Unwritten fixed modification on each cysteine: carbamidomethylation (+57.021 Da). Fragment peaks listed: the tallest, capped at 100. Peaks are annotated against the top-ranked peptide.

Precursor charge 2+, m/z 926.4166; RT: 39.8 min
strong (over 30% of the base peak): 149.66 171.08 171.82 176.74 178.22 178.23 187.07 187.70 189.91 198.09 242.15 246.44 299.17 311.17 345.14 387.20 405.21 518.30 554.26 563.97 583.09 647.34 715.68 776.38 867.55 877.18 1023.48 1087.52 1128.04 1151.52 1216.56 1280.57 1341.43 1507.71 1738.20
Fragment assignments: 405.21 = y4; 518.30 = y5; 647.34 = y6; 776.38 = y7; 1151.52 = y10; 1280.57 = y11; 1507.71 = y14; 345.14 = b4; 387.20 = y4-H2O; 1087.52 = y10-CH4SO; 198.09 = b3-H2O; 554.26 = b7-H2O
Best hit: GTGEGGLEEM[+15.9949]VEELNSGK
Confidence: 0.90
Modified residues: oxidation on M10; Chemical formula: C74H122N20O33S; Theoretical neutral mass: 1850.8204 Da; Precursor mass error: -0.9 ppm; Matched intensity: 38%; Cleavages seen: 7 of 17; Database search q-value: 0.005; Protein: Drebrin-like protein (DBNL, Q9UJU6); Species: Homo sapiens

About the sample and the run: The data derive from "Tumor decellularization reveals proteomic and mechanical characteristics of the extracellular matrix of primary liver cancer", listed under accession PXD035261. The specimen is from Homo sapiens. Digestion protease: trypsin. The measurements used Orbitrap Fusion Lumos as the mass spectrometer and HCD for fragmentation.